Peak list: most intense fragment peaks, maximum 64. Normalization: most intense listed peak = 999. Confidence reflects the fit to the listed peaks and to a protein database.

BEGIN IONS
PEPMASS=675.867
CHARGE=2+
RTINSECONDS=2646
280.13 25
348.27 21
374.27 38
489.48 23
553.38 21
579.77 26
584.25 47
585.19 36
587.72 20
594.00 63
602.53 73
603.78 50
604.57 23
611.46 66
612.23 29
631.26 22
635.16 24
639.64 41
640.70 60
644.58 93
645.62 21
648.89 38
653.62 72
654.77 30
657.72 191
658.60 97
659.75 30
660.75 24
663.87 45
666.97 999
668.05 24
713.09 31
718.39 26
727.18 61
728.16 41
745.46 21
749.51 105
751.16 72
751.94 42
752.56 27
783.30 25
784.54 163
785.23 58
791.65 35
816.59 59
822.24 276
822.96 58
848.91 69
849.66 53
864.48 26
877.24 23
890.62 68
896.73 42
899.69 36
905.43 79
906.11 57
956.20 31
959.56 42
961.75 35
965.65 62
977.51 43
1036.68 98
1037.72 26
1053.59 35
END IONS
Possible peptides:
- EK(+57.02)ATDFIDKVK | uncertain, 60%
- (+57.02)-EKATDFIDKVK | outside chance, 10%
Localization is not certain.
Neutral mass: 1349.719 Da
Marked peaks for the leading candidate: y4 = 489.48, parent-H2O^2 = 666.97, y6 or b6 = 749.51, b8-H2O = 959.56, y8 = 965.65, b8 = 977.51, y9 = 1036.68, y9 M+1 = 1037.72

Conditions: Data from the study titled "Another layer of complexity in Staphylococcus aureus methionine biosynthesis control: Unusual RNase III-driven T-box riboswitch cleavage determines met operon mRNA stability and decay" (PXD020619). Source organism: Staphylococcus aureus subsp. aureus str. Newman. Sample conditions: strain: Newman; material: cells; medium: chemically defined medium without methionine; treatment: methionine addition after methionine deprivation; dose: 10 mM methionine; time: 240 min after methionine addition; method: Orbitrap Elite, label-free. Peptides were produced with trypsin as the protease. Peptides were fragmented with CID. Fragments were measured at unit resolution, so match them within 0.5 m/z.